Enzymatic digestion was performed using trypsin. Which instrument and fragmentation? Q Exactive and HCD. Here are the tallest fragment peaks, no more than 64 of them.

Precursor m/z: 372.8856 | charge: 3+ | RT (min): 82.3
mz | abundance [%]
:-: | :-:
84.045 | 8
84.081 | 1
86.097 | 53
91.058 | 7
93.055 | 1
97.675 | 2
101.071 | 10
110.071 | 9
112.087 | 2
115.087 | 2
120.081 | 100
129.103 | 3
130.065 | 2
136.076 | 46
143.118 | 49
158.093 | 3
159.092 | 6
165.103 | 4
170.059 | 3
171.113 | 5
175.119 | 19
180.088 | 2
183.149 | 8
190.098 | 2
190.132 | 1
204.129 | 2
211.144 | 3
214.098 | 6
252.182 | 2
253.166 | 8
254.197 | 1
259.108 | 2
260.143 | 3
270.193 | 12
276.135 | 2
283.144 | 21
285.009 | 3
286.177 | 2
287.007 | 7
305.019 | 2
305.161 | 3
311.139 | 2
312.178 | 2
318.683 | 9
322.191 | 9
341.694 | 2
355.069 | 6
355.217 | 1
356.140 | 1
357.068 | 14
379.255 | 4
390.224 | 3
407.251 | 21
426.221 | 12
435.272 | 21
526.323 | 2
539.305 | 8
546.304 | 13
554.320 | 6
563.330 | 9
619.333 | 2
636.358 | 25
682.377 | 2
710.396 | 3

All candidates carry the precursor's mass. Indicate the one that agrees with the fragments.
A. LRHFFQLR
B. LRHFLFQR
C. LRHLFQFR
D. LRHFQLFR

D.

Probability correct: 99%
Marked peaks:
immonium F 120.08
immonium L/I 86.10
b3 407.25
y3 435.27
y1 175.12
y4-NH3 546.30
b2 270.19
immonium Q 101.07
y2 322.19
y4 563.33
immonium H 110.07
immonium Q-NH3 84.05
b2-NH3 253.17
b4 554.32
a3 379.26
y5 710.40
b3-NH3 390.22
y2-NH3 305.16
y1-NH3 158.09
int FQ 276.14
a4 526.32
b3^2 204.13
immonium R-NH3 112.09
b5 682.38
b5^2 341.69
b2-H2O 252.18